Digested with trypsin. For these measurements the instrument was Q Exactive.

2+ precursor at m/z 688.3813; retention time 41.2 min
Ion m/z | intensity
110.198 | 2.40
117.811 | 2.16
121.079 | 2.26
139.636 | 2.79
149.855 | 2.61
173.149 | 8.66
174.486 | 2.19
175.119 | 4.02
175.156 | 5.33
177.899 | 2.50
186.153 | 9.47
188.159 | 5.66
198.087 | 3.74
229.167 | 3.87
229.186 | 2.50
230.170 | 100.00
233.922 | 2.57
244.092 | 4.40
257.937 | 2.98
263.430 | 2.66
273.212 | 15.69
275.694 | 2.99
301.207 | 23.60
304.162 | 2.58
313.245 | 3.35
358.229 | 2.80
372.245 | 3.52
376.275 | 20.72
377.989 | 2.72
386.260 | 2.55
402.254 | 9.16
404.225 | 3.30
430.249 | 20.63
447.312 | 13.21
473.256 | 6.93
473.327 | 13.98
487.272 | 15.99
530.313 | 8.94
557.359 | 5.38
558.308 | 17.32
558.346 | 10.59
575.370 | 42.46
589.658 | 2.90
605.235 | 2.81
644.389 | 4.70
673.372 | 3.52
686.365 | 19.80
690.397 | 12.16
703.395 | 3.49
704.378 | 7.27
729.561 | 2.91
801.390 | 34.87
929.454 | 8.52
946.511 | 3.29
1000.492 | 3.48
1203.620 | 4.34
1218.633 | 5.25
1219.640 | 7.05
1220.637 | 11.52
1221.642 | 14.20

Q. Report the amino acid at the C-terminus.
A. Lysine [K].

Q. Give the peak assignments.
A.
- 230.170: tag ion
- 244.092: int QN[Deamidated]
- 273.212: a1
- 301.207: b1
- 376.275: y1
- 402.254: a2
- 430.249: b2
- 447.312: y2
- 487.272: b3
- 530.313: a4
- 557.359: y3-H2O
- 558.308: b4
- 558.346: y3-NH3
- 575.370: y3
- 673.372: y4-NH3
- 686.365: b5
- 690.397: y4
- 801.390: b6
- 929.454: b7
- 946.511: y7
- 1000.492: b8

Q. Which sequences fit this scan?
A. [TMT6plex]-AEGAQN[Deamidated]QAK[TMT6plex]
Estimated confidence: 99%

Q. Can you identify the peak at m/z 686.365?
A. At m/z 686.365 the ion is b5, which denotes the first 5 residues (AEGAQ), charge 1+.

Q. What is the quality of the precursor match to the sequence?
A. theoretical_mz=688.3827; error=-2.1 ppm.

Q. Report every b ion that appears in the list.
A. b1, b2, b3, b4, b5, b6, b7 and b8.

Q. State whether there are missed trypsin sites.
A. Missed sites: 0.